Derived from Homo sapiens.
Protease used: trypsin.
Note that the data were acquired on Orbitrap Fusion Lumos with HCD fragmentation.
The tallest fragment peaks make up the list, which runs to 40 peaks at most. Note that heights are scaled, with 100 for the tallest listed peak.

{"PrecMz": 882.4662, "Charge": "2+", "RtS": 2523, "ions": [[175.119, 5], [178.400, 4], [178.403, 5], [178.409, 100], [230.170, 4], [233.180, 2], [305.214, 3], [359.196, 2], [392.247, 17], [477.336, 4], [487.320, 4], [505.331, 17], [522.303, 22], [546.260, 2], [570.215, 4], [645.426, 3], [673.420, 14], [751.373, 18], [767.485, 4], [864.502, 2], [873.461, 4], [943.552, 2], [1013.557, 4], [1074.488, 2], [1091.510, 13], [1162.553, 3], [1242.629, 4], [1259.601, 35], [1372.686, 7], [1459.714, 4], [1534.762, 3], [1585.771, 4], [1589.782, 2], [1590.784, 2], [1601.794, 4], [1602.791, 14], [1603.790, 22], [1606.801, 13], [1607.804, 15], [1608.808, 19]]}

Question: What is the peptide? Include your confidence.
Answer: [+304.2071]-SLPAPQDNDFLSR
Conf.: 99%

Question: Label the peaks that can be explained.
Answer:
* 175.119 = y1
* 305.214 = tag ion
* 392.247 = b1
* 477.336 = a2
* 487.320 = b2-H2O
* 505.331 = b2
* 522.303 = y4
* 546.260 = y9++
* 570.215 = int PQDND
* 645.426 = a4
* 673.420 = b4
* 751.373 = y6
* 873.461 = parent-H2O++
* 1013.557 = b7
* 1074.488 = y9-NH3
* 1091.510 = y9
* 1162.553 = y10
* 1242.629 = b9
* 1259.601 = y11
* 1372.686 = y12

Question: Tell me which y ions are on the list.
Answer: y1, y4, y6, y9, y10, y11 and y12.

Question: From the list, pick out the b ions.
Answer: b1, b2, b4, b7 and b9.

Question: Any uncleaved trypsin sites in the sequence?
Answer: Missed sites: 0.

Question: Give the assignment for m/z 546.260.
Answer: The peak at m/z 546.260 is assigned to y9++, which represents the last 9 residues (PQDNDFLSR), charge 2+.